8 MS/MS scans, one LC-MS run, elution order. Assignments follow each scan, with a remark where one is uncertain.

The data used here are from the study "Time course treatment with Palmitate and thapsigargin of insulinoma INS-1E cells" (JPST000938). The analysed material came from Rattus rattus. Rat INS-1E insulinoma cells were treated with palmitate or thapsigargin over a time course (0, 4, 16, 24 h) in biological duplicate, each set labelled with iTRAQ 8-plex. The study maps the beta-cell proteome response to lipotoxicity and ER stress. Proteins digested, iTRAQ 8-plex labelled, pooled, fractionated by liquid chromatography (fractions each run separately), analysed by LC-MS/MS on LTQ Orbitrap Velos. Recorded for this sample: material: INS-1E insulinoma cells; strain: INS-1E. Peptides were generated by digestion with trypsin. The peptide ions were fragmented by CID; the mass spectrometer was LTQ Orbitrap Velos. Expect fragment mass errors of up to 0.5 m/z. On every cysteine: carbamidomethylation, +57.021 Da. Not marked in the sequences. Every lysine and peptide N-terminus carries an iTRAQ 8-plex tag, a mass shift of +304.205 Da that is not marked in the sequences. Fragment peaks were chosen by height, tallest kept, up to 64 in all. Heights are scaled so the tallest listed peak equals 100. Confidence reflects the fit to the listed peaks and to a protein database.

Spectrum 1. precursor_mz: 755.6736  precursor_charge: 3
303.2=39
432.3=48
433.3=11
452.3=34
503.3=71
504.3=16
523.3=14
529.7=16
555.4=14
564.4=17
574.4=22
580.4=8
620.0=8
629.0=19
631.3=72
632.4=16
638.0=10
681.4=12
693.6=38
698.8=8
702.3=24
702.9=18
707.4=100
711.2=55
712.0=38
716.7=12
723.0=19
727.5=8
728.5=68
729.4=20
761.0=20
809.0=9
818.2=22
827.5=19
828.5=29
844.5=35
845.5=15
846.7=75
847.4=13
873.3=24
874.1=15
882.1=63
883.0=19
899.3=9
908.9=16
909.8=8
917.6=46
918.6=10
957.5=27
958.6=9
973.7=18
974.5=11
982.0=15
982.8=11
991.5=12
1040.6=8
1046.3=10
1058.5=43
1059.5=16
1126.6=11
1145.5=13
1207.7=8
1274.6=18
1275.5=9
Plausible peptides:
1. MAGTM(diox)ETSEM(ox)VNGAAEQR [moderate]
2. M(diox)AGTMETSEM(ox)VNGAAEQR [very weak]
The site of the modification is ambiguous.
Peak assignments for the first candidate:
303.2=39 (y2+)
432.3=48 (y3+)
433.3=11 (y3+ iso1)
452.3=34 (?)
503.3=71 (y4+)
504.3=16 (y4+ iso1)
523.3=14 (?)
529.7=16 (?)
555.4=14 (?)
564.4=17 (b3+)
574.4=22 (y5+)
580.4=8 (?)
620.0=8 (?)
629.0=19 (b9-H2O++)
631.3=72 (y6+)
632.4=16 (y6+ iso1)
638.0=10 (b9++)
681.4=12 (?)
693.6=38 (?)
698.8=8 (?)
702.3=24 (b10-H2O++)
702.9=18 (?)
707.4=100 (?)
711.2=55 (b10++)
712.0=38 (?)
716.7=12 (?)
723.0=19 (?)
727.5=8 (y7-H2O+)
728.5=68 (?)
729.4=20 (?)
761.0=20 (b11++)
809.0=9 (b12-H2O++)
818.2=22 (b12++)
827.5=19 (y8-NH3+)
828.5=29 (b5+)
844.5=35 (y8+)
845.5=15 (y8+ iso1)
846.7=75 (b13++)
847.4=13 (?)
873.3=24 (?)
874.1=15 (?)
882.1=63 (b14++)
883.0=19 (?)
899.3=9 (?)
908.9=16 (?)
909.8=8 (?)
917.6=46 (b15++)
918.6=10 (?)
957.5=27 (b6+)
958.6=9 (b6+ iso1)
973.7=18 (?)
974.5=11 (?)
982.0=15 (b16++)
982.8=11 (?)
991.5=12 (y9+)
1040.6=8 (b7-H2O+)
1046.3=10 (b17++)
1058.5=43 (b7+)
1059.5=16 (b7+ iso1)
1126.6=11 (?)
1145.5=13 (b8+)
1207.7=8 (y11+)
1274.6=18 (b9+)
1275.5=9 (b9+ iso1)

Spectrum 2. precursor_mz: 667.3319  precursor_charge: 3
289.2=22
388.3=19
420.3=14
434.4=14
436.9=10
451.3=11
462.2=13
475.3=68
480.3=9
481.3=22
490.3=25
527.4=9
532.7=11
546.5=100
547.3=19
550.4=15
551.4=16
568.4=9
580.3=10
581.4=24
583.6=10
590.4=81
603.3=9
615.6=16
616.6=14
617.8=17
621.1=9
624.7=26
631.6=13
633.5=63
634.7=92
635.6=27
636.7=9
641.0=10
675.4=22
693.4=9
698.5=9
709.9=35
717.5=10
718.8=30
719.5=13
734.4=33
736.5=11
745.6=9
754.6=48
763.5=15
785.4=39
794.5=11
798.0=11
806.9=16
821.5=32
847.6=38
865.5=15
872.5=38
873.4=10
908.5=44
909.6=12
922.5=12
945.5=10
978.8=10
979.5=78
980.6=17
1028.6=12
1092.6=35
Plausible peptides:
1. EDSGTAGGISSTSASVNR [very strong]
Peak assignments:
289.2=22 (y2+)
388.3=19 (y3+)
420.3=14 (?)
434.4=14 (b1+)
436.9=10 (?)
451.3=11 (?)
462.2=13 (?)
475.3=68 (y4+)
480.3=9 (?)
481.3=22 (?)
490.3=25 (?)
527.4=9 (?)
532.7=11 (?)
546.5=100 (y5+)
547.3=19 (y5+ iso1)
550.4=15 (?)
551.4=16 (?)
568.4=9 (y12++)
580.3=10 (?)
581.4=24 (b10-H2O++)
583.6=10 (?)
590.4=81 (b10++)
603.3=9 (?)
615.6=16 (?)
616.6=14 (?)
617.8=17 (?)
621.1=9 (?)
624.7=26 (?)
631.6=13 (?)
633.5=63 (y6+)
634.7=92 (?)
635.6=27 (?)
636.7=9 (?)
641.0=10 (?)
675.4=22 (b12-H2O++ or b4-H2O+)
693.4=9 (b4+)
698.5=9 (?)
709.9=35 (?)
717.5=10 (?)
718.8=30 (?)
719.5=13 (?)
734.4=33 (y7+)
736.5=11 (?)
745.6=9 (?)
754.6=48 (b14-H2O++)
763.5=15 (b14++)
785.4=39 (?)
794.5=11 (b5+)
798.0=11 (b15-H2O++)
806.9=16 (b15++)
821.5=32 (y8+)
847.6=38 (b16-H2O++)
865.5=15 (b6+)
872.5=38 (?)
873.4=10 (?)
908.5=44 (y9+)
909.6=12 (y9+ iso1)
922.5=12 (b7+)
945.5=10 (?)
978.8=10 (?)
979.5=78 (b8+)
980.6=17 (b8+ iso1)
1028.6=12 (?)
1092.6=35 (b9+)

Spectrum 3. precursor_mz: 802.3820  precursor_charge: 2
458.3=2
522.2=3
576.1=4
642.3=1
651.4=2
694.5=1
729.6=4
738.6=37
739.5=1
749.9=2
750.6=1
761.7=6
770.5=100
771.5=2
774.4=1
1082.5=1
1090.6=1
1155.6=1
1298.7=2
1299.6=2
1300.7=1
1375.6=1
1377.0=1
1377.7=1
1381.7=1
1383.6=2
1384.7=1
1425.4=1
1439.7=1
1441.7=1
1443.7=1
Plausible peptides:
1. EGM(diox)SIVEAM(ox)ER [weak]
Peak assignments:
458.3=2 (?)
522.2=3 (y4+)
576.1=4 (?)
642.3=1 (?)
651.4=2 (y5+)
694.5=1 (?)
729.6=4 (?)
738.6=37 (?)
739.5=1 (?)
749.9=2 (?)
750.6=1 (?)
761.7=6 (?)
770.5=100 (?)
771.5=2 (?)
774.4=1 (?)
1082.5=1 (?)
1090.6=1 (?)
1155.6=1 (?)
1298.7=2 (?)
1299.6=2 (?)
1300.7=1 (?)
1375.6=1 (?)
1377.0=1 (?)
1377.7=1 (?)
1381.7=1 (?)
1383.6=2 (?)
1384.7=1 (?)
1425.4=1 (?)
1439.7=1 (?)
1441.7=1 (?)
1443.7=1 (?)

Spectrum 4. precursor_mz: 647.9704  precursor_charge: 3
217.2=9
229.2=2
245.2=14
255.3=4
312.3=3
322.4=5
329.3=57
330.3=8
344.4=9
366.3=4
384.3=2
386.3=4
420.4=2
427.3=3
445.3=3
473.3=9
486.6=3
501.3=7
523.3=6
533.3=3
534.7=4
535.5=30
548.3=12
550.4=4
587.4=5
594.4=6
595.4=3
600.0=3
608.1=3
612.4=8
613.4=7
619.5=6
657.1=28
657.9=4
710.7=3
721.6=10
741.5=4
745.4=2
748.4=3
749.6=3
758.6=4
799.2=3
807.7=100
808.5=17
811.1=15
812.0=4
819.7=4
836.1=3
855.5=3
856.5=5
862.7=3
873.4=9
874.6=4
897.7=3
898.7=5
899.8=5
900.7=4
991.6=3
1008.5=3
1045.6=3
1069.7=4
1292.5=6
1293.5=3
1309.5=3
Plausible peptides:
1. W(diox)AFRGDQDEGDGPR [strong]
Peak assignments:
217.2=9 (?)
229.2=2 (?)
245.2=14 (?)
255.3=4 (?)
312.3=3 (?)
322.4=5 (?)
329.3=57 (y3+)
330.3=8 (?)
344.4=9 (?)
366.3=4 (?)
384.3=2 (?)
386.3=4 (?)
420.4=2 (?)
427.3=3 (?)
445.3=3 (?)
473.3=9 (?)
486.6=3 (?)
501.3=7 (y5+)
523.3=6 (?)
533.3=3 (?)
534.7=4 (?)
535.5=30 (b6++)
548.3=12 (?)
550.4=4 (?)
587.4=5 (?)
594.4=6 (b2+)
595.4=3 (b2+ iso1)
600.0=3 (?)
608.1=3 (?)
612.4=8 (y6-H2O+)
613.4=7 (?)
619.5=6 (?)
657.1=28 (b8++)
657.9=4 (?)
710.7=3 (?)
721.6=10 (b9++)
741.5=4 (b3+)
745.4=2 (y7+)
748.4=3 (?)
749.6=3 (?)
758.6=4 (?)
799.2=3 (?)
807.7=100 (b11++)
808.5=17 (?)
811.1=15 (?)
812.0=4 (?)
819.7=4 (?)
836.1=3 (b12++)
855.5=3 (?)
856.5=5 (?)
862.7=3 (?)
873.4=9 (y8+)
874.6=4 (y8+ iso1)
897.7=3 (?)
898.7=5 (?)
899.8=5 (?)
900.7=4 (?)
991.6=3 (?)
1008.5=3 (?)
1045.6=3 (y10+)
1069.7=4 (b6+)
1292.5=6 (?)
1293.5=3 (?)
1309.5=3 (?)

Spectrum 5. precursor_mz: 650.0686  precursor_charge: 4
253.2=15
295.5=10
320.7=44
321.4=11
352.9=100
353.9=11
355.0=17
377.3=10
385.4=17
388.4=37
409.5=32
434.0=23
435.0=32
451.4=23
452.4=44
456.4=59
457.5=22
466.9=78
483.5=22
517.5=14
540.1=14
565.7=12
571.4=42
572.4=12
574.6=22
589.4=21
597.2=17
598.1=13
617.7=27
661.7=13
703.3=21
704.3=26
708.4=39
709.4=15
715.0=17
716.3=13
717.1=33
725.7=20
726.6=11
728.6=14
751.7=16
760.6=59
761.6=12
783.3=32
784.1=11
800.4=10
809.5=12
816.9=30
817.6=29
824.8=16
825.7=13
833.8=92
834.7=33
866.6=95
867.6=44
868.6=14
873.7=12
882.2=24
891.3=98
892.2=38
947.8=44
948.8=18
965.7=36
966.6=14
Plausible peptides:
1. M(ox)HDLN(deam)TDQENLVGTHDAPIR [moderate]
2. MH(ox)DLN(deam)TDQENLVGTHDAPIR [very weak]
3. M(ox)HDLNTDQEN(deam)LVGTHDAPIR [very weak]
The site of the modification is ambiguous.
Peak assignments for the first candidate:
253.2=15 (?)
295.5=10 (b2++)
320.7=44 (?)
321.4=11 (?)
352.9=100 (b3++)
353.9=11 (?)
355.0=17 (?)
377.3=10 (?)
385.4=17 (y3+)
388.4=37 (?)
409.5=32 (b4++)
434.0=23 (y8++)
435.0=32 (?)
451.4=23 (?)
452.4=44 (b1+)
456.4=59 (y4+)
457.5=22 (y4+ iso1)
466.9=78 (b5++)
483.5=22 (y9++)
517.5=14 (b6++)
540.1=14 (y10++)
565.7=12 (?)
571.4=42 (y5+)
572.4=12 (y5+ iso1)
574.6=22 (?)
589.4=21 (b2+)
597.2=17 (y11++)
598.1=13 (?)
617.7=27 (?)
661.7=13 (y12++)
703.3=21 (?)
704.3=26 (?)
708.4=39 (y6+)
709.4=15 (y6+ iso1)
715.0=17 (?)
716.3=13 (?)
717.1=33 (?)
725.7=20 (y13++)
726.6=11 (?)
728.6=14 (?)
751.7=16 (?)
760.6=59 (b10++)
761.6=12 (?)
783.3=32 (y14++)
784.1=11 (?)
800.4=10 (?)
809.5=12 (y7+)
816.9=30 (b11++)
817.6=29 (b4+)
824.8=16 (?)
825.7=13 (?)
833.8=92 (y15++)
834.7=33 (?)
866.6=95 (y8+)
867.6=44 (y8+ iso1)
868.6=14 (?)
873.7=12 (?)
882.2=24 (?)
891.3=98 (y16++)
892.2=38 (?)
947.8=44 (y17++)
948.8=18 (?)
965.7=36 (y9+)
966.6=14 (y9+ iso1)

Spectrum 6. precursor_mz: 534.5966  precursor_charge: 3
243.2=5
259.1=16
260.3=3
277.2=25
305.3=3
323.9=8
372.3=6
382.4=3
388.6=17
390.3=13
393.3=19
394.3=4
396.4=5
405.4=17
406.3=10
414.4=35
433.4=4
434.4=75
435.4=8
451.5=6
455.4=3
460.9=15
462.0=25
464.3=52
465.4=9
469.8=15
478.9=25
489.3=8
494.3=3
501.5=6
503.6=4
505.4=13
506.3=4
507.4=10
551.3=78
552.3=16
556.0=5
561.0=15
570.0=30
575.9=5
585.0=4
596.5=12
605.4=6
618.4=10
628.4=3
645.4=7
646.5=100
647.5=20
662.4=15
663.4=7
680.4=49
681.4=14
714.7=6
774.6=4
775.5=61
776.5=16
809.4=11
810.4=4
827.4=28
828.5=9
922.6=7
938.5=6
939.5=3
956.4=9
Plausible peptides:
1. EVLEM(ox)ESAW(diox)R [strong]
Peak assignments:
243.2=5 (?)
259.1=16 (?)
260.3=3 (?)
277.2=25 (?)
305.3=3 (?)
323.9=8 (b3++)
372.3=6 (?)
382.4=3 (?)
388.6=17 (?)
390.3=13 (?)
393.3=19 (y2+)
394.3=4 (y2+ iso1)
396.4=5 (?)
405.4=17 (y6-H2O++)
406.3=10 (?)
414.4=35 (y6++)
433.4=4 (?)
434.4=75 (b1+)
435.4=8 (b1+ iso1)
451.5=6 (?)
455.4=3 (?)
460.9=15 (?)
462.0=25 (b5++)
464.3=52 (y3+)
465.4=9 (y3+ iso1)
469.8=15 (y7-H2O++)
478.9=25 (y7++)
489.3=8 (?)
494.3=3 (?)
501.5=6 (?)
503.6=4 (?)
505.4=13 (a2+)
506.3=4 (?)
507.4=10 (?)
551.3=78 (y4+)
552.3=16 (y4+ iso1)
556.0=5 (?)
561.0=15 (b7-H2O++)
570.0=30 (b7++)
575.9=5 (?)
585.0=4 (y9++)
596.5=12 (b8-H2O++)
605.4=6 (b8++)
618.4=10 (?)
628.4=3 (b3-H2O+)
645.4=7 (?)
646.5=100 (b3+)
647.5=20 (b3+ iso1)
662.4=15 (y5-H2O+)
663.4=7 (?)
680.4=49 (y5+)
681.4=14 (y5+ iso1)
714.7=6 (?)
774.6=4 (?)
775.5=61 (b4+)
776.5=16 (b4+ iso1)
809.4=11 (y6-H2O+)
810.4=4 (?)
827.4=28 (y6+)
828.5=9 (y6+ iso1)
922.6=7 (b5+)
938.5=6 (y7-H2O+)
939.5=3 (y7-H2O+ iso1)
956.4=9 (y7+)

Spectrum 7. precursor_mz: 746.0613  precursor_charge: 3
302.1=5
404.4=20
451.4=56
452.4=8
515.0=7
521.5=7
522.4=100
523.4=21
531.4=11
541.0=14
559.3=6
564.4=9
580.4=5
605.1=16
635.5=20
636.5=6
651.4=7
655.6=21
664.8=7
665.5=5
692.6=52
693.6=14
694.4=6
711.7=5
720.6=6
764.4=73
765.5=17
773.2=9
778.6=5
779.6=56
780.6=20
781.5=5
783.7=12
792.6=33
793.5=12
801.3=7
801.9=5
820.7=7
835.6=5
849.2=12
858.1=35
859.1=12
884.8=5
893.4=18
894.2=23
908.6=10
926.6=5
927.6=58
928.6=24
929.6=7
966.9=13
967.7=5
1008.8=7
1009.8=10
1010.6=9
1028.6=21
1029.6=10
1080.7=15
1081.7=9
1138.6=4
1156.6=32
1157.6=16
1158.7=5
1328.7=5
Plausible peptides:
1. VCSIYTQN(deam)GESGLAK [strong]
Peak assignments:
302.1=5 (?)
404.4=20 (b1+)
451.4=56 (y1+)
452.4=8 (y1+ iso1)
515.0=7 (?)
521.5=7 (?)
522.4=100 (y2+)
523.4=21 (y2+ iso1)
531.4=11 (?)
541.0=14 (y8++)
559.3=6 (?)
564.4=9 (b2+)
580.4=5 (?)
605.1=16 (y9++)
635.5=20 (y3+)
636.5=6 (?)
651.4=7 (b3+)
655.6=21 (y10++)
664.8=7 (b9++)
665.5=5 (?)
692.6=52 (y4+)
693.6=14 (y4+ iso1)
694.4=6 (?)
711.7=5 (?)
720.6=6 (b10-H2O++)
764.4=73 (b4+)
765.5=17 (b4+ iso1)
773.2=9 (b11++)
778.6=5 (?)
779.6=56 (y5+)
780.6=20 (y5+ iso1)
781.5=5 (?)
783.7=12 (?)
792.6=33 (b12-H2O++)
793.5=12 (?)
801.3=7 (?)
801.9=5 (?)
820.7=7 (?)
835.6=5 (?)
849.2=12 (b13-H2O++)
858.1=35 (b13++)
859.1=12 (?)
884.8=5 (?)
893.4=18 (b14++)
894.2=23 (?)
908.6=10 (y6+)
926.6=5 (?)
927.6=58 (b5+)
928.6=24 (b5+ iso1)
929.6=7 (?)
966.9=13 (?)
967.7=5 (?)
1008.8=7 (?)
1009.8=10 (?)
1010.6=9 (?)
1028.6=21 (b6+)
1029.6=10 (b6+ iso1)
1080.7=15 (y8+)
1081.7=9 (y8+ iso1)
1138.6=4 (b7-H2O+)
1156.6=32 (b7+)
1157.6=16 (b7+ iso1)
1158.7=5 (?)
1328.7=5 (b9+)

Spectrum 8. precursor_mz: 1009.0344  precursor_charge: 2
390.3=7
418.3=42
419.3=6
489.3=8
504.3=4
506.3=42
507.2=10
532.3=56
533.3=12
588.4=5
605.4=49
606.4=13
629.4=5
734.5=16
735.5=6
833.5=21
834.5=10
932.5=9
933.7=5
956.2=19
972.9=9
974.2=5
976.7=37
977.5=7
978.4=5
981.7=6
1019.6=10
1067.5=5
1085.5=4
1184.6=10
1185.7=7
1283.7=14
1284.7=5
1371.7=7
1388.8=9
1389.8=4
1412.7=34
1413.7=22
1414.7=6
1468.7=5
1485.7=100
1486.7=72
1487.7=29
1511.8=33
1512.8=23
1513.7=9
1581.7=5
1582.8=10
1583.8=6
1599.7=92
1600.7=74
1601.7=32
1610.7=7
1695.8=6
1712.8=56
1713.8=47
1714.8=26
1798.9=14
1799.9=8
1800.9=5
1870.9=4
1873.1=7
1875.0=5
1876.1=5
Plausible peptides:
1. INPDGS(-h2o)QSVVEVPYAR [weak]
2. INPD(-h2o)GSQSVVEVPYAR [very weak]
The site of the modification is ambiguous.
Peak assignments for the first candidate:
390.3=7 (a1+)
418.3=42 (b1+)
419.3=6 (b1+ iso1)
489.3=8 (y4-NH3+)
504.3=4 (a2+)
506.3=42 (y4+)
507.2=10 (y4+ iso1)
532.3=56 (b2+)
533.3=12 (b2+ iso1)
588.4=5 (y5-NH3+)
605.4=49 (y5+)
606.4=13 (y5+ iso1)
629.4=5 (b3+)
734.5=16 (y6+)
735.5=6 (y6+ iso1)
833.5=21 (y7+)
834.5=10 (y7+ iso1)
932.5=9 (y8+)
933.7=5 (y8+ iso1)
956.2=19 (?)
972.9=9 (?)
974.2=5 (?)
976.7=37 (?)
977.5=7 (?)
978.4=5 (?)
981.7=6 (b7-NH3+)
1019.6=10 (y9+)
1067.5=5 (b8-H2O+)
1085.5=4 (b8+)
1184.6=10 (b9+)
1185.7=7 (b9+ iso1)
1283.7=14 (b10+)
1284.7=5 (b10+ iso1)
1371.7=7 (y13-NH3+)
1388.8=9 (y13+)
1389.8=4 (y13+ iso1)
1412.7=34 (b11+)
1413.7=22 (b11+ iso1)
1414.7=6 (?)
1468.7=5 (y14-NH3+)
1485.7=100 (y14+)
1486.7=72 (y14+ iso1)
1487.7=29 (?)
1511.8=33 (b12+)
1512.8=23 (b12+ iso1)
1513.7=9 (?)
1581.7=5 (y15-H2O+)
1582.8=10 (y15-NH3+)
1583.8=6 (y15-NH3+ iso1)
1599.7=92 (y15+)
1600.7=74 (y15+ iso1)
1601.7=32 (?)
1610.7=7 (?)
1695.8=6 (?)
1712.8=56 (?)
1713.8=47 (?)
1714.8=26 (?)
1798.9=14 (?)
1799.9=8 (?)
1800.9=5 (?)
1870.9=4 (?)
1873.1=7 (?)
1875.0=5 (?)
1876.1=5 (?)